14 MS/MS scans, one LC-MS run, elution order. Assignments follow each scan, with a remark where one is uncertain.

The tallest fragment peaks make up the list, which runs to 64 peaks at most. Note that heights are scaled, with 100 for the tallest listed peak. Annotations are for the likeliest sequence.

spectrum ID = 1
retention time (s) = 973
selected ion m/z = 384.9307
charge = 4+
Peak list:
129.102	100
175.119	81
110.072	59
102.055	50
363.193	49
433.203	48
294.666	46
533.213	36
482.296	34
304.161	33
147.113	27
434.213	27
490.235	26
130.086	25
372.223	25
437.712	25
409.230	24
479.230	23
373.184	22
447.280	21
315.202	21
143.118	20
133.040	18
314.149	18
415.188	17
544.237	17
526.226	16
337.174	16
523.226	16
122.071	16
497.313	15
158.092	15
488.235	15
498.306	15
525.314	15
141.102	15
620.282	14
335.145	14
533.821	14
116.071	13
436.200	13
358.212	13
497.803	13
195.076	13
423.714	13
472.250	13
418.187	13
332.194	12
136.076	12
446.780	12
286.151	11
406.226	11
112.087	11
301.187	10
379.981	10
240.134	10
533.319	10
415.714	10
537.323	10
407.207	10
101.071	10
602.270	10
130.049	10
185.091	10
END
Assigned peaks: 175.119 y1 +R; 304.161 y2 +E; 433.203 y3 +E; 437.712 b7^2; 488.235 b8^2 +T; 158.092 y1-17; 286.151 y2-18; 544.237 y4-18; 479.230 b8-18^2; 102.055 imm(E); 110.072 imm(H); 112.087 imm(R-17)
Candidate: KH[Carbamidomethyl]HLDGETEEER [30%]; or KHH[Carbamidomethyl]LDGETEEER [25%]; or KHHLD[Carbamidomethyl]GETEEER [10%]; or KHHLDGE[Carbamidomethyl]TEEER [5%]
Precursor neutral mass: 1535.694 Da

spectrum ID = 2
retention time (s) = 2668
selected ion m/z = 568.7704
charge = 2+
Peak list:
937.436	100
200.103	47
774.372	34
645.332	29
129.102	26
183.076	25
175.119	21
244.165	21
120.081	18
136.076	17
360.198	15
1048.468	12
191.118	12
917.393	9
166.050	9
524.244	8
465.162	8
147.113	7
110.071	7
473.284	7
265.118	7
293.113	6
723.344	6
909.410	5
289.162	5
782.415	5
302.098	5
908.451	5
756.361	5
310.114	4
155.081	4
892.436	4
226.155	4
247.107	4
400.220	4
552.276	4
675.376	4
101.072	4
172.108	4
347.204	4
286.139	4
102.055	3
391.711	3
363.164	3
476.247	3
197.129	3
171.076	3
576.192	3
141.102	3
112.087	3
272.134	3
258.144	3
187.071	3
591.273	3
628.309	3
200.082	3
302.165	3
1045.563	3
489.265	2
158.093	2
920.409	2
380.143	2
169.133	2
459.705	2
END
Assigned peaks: 175.119 y1 +R; 289.162 y2 +N; 360.198 y3 +A; 473.284 y4 +I; 645.332 y5 +D[Carbamidomethyl]; 774.372 y6 +E; 937.436 y7 +Y; 200.103 b2 +AQ; 363.164 b3 +Y; 158.093 y1-17; 272.134 y2-17; 628.309 y5-17; 756.361 y6-18; 920.409 y7-17; 1048.468 y8-17; 524.244 y8-18^2; 183.076 b2-17; 172.108 a2; 258.144 int. D[Carbamidomethyl]I-28; 265.118 int. YE-28; 286.139 int. D[Carbamidomethyl]I; 293.113 int. YE; 302.098 int. ED[Carbamidomethyl]; 465.162 int. YED[Carbamidomethyl]; 101.072 imm(Q); 102.055 imm(E); 112.087 imm(R-17); 136.076 imm(Y)
Candidate: AQYED[Carbamidomethyl]IANR [75%]
Precursor neutral mass: 1135.526 Da

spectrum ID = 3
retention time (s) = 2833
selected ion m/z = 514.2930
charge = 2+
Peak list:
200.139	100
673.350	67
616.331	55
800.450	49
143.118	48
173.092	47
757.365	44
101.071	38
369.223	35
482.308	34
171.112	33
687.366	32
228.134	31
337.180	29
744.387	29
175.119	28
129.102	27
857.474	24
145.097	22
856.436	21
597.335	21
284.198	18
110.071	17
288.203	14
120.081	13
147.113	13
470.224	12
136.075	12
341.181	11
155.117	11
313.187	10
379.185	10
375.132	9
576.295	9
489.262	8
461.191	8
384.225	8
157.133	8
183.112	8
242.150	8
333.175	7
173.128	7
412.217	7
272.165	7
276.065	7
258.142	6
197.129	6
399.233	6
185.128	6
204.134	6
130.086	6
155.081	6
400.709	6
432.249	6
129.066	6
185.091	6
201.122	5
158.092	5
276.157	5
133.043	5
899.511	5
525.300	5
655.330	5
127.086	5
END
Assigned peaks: no ion series assigned
Candidate: unidentified
Precursor neutral mass: 1026.571 Da

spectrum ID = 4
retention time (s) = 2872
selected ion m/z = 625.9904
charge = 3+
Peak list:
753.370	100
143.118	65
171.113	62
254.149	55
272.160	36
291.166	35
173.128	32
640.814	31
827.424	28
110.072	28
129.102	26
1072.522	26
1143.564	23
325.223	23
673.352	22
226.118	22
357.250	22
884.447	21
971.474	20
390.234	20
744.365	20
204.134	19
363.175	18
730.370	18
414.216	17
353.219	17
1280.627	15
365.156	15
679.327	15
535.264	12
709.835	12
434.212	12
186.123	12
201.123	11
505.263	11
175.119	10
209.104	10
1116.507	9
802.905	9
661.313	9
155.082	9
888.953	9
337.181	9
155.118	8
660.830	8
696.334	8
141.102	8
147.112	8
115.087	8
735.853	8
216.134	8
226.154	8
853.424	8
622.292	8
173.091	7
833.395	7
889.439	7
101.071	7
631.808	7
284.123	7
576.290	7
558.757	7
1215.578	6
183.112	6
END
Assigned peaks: no ion series assigned
Candidate: unidentified
Precursor neutral mass: 1874.949 Da

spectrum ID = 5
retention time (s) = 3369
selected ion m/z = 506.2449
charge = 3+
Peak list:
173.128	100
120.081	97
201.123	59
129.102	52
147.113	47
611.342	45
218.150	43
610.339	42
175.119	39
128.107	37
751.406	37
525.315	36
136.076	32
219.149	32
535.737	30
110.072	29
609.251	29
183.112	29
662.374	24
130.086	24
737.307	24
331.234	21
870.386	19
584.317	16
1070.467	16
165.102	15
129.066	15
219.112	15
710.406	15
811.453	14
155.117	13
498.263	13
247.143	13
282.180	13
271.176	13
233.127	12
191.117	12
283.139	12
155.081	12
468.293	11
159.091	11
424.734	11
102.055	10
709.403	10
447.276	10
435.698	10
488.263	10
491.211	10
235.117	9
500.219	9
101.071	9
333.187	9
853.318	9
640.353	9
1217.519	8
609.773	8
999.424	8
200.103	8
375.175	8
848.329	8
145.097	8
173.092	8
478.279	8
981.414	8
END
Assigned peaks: 147.113 y1 +K; 218.150 y2 +A; 331.234 y3 +L; 468.293 y4 +H; 525.315 y5 +G; 662.374 y6 +H; 870.386 y8 +GC[Trioxidation]; 435.698 y8^2; 999.424 y9 +E; 500.219 y9^2; 1070.467 y10 +A; 535.737 y10^2; 201.123 b2 +VT; 129.102 y1-18; 130.086 y1-17; 981.414 y9-18; 491.211 y9-18^2; 183.112 b2-18; 282.180 b3-18; 173.128 a2; 191.117 int. FA-28; 219.112 int. FA; 219.149 int. VF-28; 247.143 int. VF; 102.055 imm(E); 110.072 imm(H); 120.081 imm(F)
Candidate: VTVFAEGC[Trioxidation]HGHLAK [90%]
Matched intensity: 57% | Protein's organism: Mus musculus | Precursor neutral mass: 1515.713 Da | Stretches of unproven order: V1-T2, V3-F4, G7-C8

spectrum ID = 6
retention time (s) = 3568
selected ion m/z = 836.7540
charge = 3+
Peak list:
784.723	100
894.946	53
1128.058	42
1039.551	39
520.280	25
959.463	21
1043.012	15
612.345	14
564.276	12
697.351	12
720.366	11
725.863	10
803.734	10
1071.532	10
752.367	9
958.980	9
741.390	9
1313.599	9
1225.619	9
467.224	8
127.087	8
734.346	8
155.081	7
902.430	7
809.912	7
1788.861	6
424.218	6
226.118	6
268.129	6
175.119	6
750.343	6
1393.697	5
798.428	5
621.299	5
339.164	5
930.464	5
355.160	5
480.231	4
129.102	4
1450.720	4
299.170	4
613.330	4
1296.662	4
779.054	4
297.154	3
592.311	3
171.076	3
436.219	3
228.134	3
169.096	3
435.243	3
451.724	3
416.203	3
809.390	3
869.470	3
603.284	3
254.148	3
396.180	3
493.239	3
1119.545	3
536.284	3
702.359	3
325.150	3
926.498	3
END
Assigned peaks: 175.119 y1 +R; 612.345 y6; 741.390 y7 +E; 869.470 y8 +K; 435.243 y8^2; 926.498 y9 +G; 1039.551 y10 +P[Oxidation]; 520.280 y10^2; 1225.619 y12 +GE; 1296.662 y13 +A; 1393.697 y14 +P; 697.351 y14^2; 1450.720 y15 +G; 725.863 y15^2; 809.912 y17^2 +PA; 1788.861 y19 +P[Oxidation]G; 894.946 y19^2; 930.464 y20^2 +A; 958.980 y21^2 +G; 1043.012 y23^2 +PA; 1071.532 y24^2 +G; 1128.058 y25^2 +P[Oxidation]; 784.723 y26^3 +P; 803.734 y27^3 +G; 254.148 b3 +VGP; 424.218 b5 +P[Oxidation]G; 592.311 b7 +PA; 720.366 b9 +GA; 752.367 y16-18^2; 1119.545 y25-17^2; 702.359 b9-18; 129.102 a2; 127.087 int. GP-28; 155.081 int. GP; 169.096 int. PA; 171.076 int. P[Oxidation]G; 226.118 int. GPA; 268.129 int. GPP[Oxidation]; 297.154 int. PAGA; 299.170 int. P[Oxidation]GK; 325.150 int. GPP[Oxidation]G; 339.164 int. P[Oxidation]GPA; 355.160 int. PAGE; 436.219 int. PP[Oxidation]GPA; 467.224 int. P[Oxidation]GPAGA; 493.239 int. PP[Oxidation]GPAG
Candidate: VGPP[Oxidation]GPAGAP[Oxidation]GPAGPAGEP[Oxidation]GKEGPP[Oxidation]GLR [70%]
Precursor neutral mass: 2507.240 Da

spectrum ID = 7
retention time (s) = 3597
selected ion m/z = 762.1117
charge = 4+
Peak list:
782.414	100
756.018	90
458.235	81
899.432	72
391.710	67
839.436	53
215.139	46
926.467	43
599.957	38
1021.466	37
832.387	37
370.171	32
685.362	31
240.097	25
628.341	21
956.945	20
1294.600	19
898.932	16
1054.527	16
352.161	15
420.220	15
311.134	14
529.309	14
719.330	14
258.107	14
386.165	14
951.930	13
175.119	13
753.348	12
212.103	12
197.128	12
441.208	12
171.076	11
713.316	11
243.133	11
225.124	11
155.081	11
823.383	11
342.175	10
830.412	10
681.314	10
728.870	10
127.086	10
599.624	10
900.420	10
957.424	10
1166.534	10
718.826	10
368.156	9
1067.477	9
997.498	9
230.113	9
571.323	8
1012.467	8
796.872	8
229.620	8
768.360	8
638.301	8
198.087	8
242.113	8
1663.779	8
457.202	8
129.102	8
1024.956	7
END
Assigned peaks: 175.119 y1 +R; 458.235 y4 +PGE; 229.620 y4^2; 571.323 y5 +L; 628.341 y6 +G; 685.362 y7 +G; 782.414 y8 +P; 391.710 y8^2; 839.436 y9 +G; 420.220 y9^2; 926.467 y10 +S; 997.498 y11 +A; 1054.527 y12 +G; 155.081 b2 +GP; 242.113 b3 +S; 370.171 b5 +GA; 718.826 b17^2; 768.360 b18^2 +V; 796.872 b19^2 +G; 1663.779 b20 +A; 832.387 b20^2; 1294.600 b32^2; 441.208 y4-17; 352.161 b5-18; 823.383 b20-18^2; 951.930 b23-18^2; 127.086 a2; 342.175 a5; 171.076 int. P[Oxidation]G; 212.103 int. GPG; 240.097 int. GEA-18; 258.107 int. GEA; 386.165 int. P[Oxidation]GSAG; 457.202 int. P[Oxidation]GSAGA; 719.330 b17^2 iso1
Candidate: GPSGAP[Oxidation]GPDGNKGEAGAVGAP[Oxidation]GSAGASGPGGLPGER [20%]; or GP[Oxidation]SGAPGPDGNKGEAGAVGAP[Oxidation]GSAGASGPGGLPGER [10%]
Precursor neutral mass: 3044.418 Da

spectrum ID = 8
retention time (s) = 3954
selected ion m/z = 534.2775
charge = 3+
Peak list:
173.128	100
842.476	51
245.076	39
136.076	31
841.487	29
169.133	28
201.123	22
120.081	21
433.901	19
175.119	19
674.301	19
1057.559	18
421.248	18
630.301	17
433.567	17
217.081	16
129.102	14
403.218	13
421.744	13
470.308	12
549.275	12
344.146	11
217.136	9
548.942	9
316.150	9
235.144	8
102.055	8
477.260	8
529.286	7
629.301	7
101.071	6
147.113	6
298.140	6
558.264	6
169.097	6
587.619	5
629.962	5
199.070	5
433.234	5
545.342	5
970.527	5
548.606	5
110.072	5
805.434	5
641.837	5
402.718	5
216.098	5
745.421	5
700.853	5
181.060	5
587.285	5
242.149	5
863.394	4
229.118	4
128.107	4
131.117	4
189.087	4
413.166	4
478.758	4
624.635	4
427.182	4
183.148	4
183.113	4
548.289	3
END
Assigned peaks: 175.119 y1 +R; 545.342 y4 +ELK; 745.421 y6 +AQ[Deamidated]; 842.476 y7 +P; 421.744 y7^2; 970.527 y8 +Q; 1057.559 y9 +S; 529.286 y9^2; 700.853 y12^2 +DEV; 201.123 b2 +SL; 316.150 b3 +D; 477.260 y8-17^2; 183.113 b2-18; 298.140 b3-18; 427.182 b4-18; 173.128 a2; 344.146 int. DEV; 101.071 imm(Q); 102.055 imm(E)
Candidate: SLDEVSQPAQ[Deamidated]ELKR [95%]
Matched intensity: 40% | Protein's organism: Mus musculus | Precursor neutral mass: 1599.811 Da | Stretches of unproven order: S1-L2, E4-V5, A9-Q10, E11-K13

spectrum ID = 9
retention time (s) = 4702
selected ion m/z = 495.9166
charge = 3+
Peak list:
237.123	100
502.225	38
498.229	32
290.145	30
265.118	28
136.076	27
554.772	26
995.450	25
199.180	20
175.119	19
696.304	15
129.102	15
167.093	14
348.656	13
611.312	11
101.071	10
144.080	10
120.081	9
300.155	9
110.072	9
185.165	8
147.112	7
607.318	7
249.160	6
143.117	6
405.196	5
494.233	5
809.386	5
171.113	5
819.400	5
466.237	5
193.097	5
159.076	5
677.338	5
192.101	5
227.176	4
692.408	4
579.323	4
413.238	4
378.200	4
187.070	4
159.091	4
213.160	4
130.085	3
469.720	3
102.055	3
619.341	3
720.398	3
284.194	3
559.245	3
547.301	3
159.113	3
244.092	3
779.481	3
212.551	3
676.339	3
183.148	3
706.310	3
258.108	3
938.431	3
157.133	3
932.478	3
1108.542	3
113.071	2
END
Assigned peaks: 175.119 y1 +R; 290.145 y2 +D; 502.225 y4 +PD; 696.304 y5 +H[Carbamidomethyl]; 348.656 y5^2; 809.386 y6 +L; 405.196 y6^2; 938.431 y7 +E; 469.720 y7^2; 995.450 y8 +G; 498.229 y8^2; 1108.542 y9 +I; 554.772 y9^2; 611.312 y10^2 +I; 265.118 b2 +TY; 378.200 b3 +I; 237.123 a2; 143.117 int. IG-28; 159.076 int. GE-28; 171.113 int. IG; 187.070 int. GE; 199.180 int. II-28; 227.176 int. II; 284.194 int. IIG; 300.155 int. IGE; 413.238 int. IIGE; 494.233 int. GELH[Carbamidomethyl]; 102.055 imm(E); 110.072 imm(H); 136.076 imm(Y)
Candidate: TYIIGELH[Carbamidomethyl]PDDR [75%]
Precursor neutral mass: 1484.728 Da

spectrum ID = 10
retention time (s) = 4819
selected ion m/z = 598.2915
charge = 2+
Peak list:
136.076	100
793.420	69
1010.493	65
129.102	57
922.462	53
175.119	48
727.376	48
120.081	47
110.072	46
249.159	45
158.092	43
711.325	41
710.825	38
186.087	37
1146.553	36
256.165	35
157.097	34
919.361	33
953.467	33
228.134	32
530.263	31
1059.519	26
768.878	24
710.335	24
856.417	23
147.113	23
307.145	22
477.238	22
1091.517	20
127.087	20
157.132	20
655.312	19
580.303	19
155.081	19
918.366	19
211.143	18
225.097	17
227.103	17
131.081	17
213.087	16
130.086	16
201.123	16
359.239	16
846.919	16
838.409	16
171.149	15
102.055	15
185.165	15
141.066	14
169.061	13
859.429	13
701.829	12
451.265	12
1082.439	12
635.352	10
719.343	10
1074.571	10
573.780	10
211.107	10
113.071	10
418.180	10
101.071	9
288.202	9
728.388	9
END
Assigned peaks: 175.119 y1 +R; 288.202 y2 +I; 451.265 y3 +Y; 580.303 y4 +Q[Deamidated]; 727.376 y5 +F; 856.417 y6 +E; 953.467 y7 +P; 477.238 y7^2; 1010.493 y8 +G; 186.087 b2 +NA; 838.409 y6-18; 169.061 b2-17; 225.097 b3-18; 158.092 a2; 102.055 imm(E); 120.081 imm(F); 136.076 imm(Y)
Candidate: NAGPEFQ[Deamidated]YIR [99%]
Matched intensity: 34% | Protein's organism: Mus musculus | Precursor neutral mass: 1194.568 Da | Stretches of unproven order: N1-A2

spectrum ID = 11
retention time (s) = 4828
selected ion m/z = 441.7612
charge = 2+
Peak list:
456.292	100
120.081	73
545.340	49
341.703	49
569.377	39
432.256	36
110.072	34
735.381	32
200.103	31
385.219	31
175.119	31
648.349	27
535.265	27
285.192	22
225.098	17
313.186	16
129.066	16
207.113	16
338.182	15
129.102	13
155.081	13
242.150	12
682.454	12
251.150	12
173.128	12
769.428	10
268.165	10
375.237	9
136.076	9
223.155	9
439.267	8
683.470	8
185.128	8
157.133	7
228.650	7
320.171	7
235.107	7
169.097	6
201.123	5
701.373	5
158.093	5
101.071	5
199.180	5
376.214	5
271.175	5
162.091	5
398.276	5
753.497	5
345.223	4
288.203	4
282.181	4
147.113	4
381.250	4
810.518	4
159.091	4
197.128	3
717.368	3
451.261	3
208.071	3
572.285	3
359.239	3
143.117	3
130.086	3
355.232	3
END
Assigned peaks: 175.119 y1 +R; 288.203 y2 +I; 345.223 y3 +G; 432.256 y4 +S; 545.340 y5 +L; 341.703 y6^2 +H; 769.428 y7 +S; 385.219 y7^2; 201.123 b2 +IS; 338.182 b3 +H; 451.261 b4 +L; 158.093 y1-17; 271.175 y2-17; 376.214 y7-18^2; 320.171 b3-18; 173.128 a2; 110.072 imm(H)
Candidate: ISHLSGIR [99%]
Matched intensity: 33% | Protein's organism: Mus musculus | Precursor neutral mass: 881.508 Da | Stretches of unproven order: none

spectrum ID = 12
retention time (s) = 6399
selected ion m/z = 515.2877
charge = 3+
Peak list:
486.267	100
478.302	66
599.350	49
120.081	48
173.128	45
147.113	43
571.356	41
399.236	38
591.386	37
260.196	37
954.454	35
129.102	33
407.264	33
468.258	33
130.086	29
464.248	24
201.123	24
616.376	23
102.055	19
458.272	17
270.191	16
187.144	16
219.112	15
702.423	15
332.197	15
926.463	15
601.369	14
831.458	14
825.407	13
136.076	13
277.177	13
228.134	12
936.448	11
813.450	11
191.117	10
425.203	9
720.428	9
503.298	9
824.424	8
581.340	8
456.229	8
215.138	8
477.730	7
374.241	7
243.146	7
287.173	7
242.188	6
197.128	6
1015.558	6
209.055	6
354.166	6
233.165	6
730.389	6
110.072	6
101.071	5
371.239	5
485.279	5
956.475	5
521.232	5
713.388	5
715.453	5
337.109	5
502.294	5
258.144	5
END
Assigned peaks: 147.113 y1 +K; 260.196 y2 +L; 407.264 y3 +F; 478.302 y4 +A; 591.386 y5 +I; 720.428 y6 +E; 831.458 y7 +E[Dehydrated]; 270.191 b2 +RI; 399.236 b3 +E; 486.267 b4 +S; 599.350 b5 +L; 713.388 b6 +N; 824.424 b7 +E[Dehydrated]; 129.102 y1-18; 130.086 y1-17; 242.188 y2-18; 702.423 y6-18; 813.450 y7-18; 464.248 y8-18^2; 191.117 b3-18^2; 468.258 b4-18; 581.340 b5-18; 936.448 b8-17; 371.239 a3; 458.272 a4; 571.356 a5; 173.128 int. SL-28; 201.123 int. SL; 219.112 int. AF; 228.134 int. LN; 332.197 int. IAF; 354.166 int. E[Dehydrated]EI; 425.203 int. E[Dehydrated]EIA; 102.055 imm(E); 120.081 imm(F)
Candidate: RIESLNE[Dehydrated]EIAFLK [80%]; or RIESLNEE[Dehydrated]IAFLK [10%]
Protein's organism: Mus musculus | Precursor neutral mass: 1542.841 Da

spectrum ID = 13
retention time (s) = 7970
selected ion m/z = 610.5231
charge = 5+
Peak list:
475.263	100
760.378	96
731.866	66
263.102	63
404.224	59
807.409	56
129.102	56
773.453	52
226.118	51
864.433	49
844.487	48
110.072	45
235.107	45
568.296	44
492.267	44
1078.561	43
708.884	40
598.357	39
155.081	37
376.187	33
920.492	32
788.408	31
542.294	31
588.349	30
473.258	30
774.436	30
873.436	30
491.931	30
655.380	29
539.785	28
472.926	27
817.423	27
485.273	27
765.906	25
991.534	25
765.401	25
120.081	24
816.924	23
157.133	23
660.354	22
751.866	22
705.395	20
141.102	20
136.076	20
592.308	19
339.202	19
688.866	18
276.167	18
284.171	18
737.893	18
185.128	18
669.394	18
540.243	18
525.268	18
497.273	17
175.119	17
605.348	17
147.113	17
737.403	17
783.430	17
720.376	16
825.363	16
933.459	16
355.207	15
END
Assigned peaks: 147.113 y1 +K; 284.171 y2 +H; 355.207 y3 +A; 492.267 y4 +H; 605.348 y5 +L; 720.376 y6 +D; 807.409 y7 +S; 920.492 y8 +L; 991.534 y9 +A; 1078.561 y10 +S; 539.785 y10^2; 660.354 y13^2 +GAL; 708.884 y14^2 +P; 472.926 y14^3; 485.273 b5; 598.357 b6 +L; 669.394 b7 +A; 783.430 b8 +N; 760.378 b15^2; 816.924 b16^2 +L; 129.102 y1-18; 141.102 b3-18^2; 751.866 b15-17^2; 226.118 int. PGA; 339.202 int. LPGA; 497.273 int. PGALSA; 110.072 imm(H); 473.258 y14^3 iso1; 817.423 b16^2 iso1
Candidate: KVADALANAAGH[Carbamidomethyl]LDDLPGALSALSDLHAHK [40%]; or KVADALANAAGHLD[Carbamidomethyl]DLPGALSALSDLHAHK [15%]; or KVADALANAAGHLDD[Carbamidomethyl]LPGALSALSDLHAHK [15%]
Precursor neutral mass: 3047.579 Da

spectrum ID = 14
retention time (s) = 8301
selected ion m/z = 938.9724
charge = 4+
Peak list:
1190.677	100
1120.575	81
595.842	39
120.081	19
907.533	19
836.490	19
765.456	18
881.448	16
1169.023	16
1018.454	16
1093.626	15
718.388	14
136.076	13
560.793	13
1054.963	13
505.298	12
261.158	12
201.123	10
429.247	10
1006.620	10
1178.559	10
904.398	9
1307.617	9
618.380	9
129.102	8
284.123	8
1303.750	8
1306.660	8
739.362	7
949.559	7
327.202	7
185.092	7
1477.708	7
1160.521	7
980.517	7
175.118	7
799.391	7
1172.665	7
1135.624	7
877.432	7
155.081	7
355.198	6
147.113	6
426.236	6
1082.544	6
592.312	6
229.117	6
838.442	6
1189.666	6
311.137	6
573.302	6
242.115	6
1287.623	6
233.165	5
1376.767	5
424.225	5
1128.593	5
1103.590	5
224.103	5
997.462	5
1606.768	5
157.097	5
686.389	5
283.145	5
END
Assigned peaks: no ion series assigned
Candidate: no peptide assigned
Precursor neutral mass: 3751.860 Da

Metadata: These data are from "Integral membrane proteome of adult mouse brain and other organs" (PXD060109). The origin of the sample is Mus musculus. Protease: trypsin.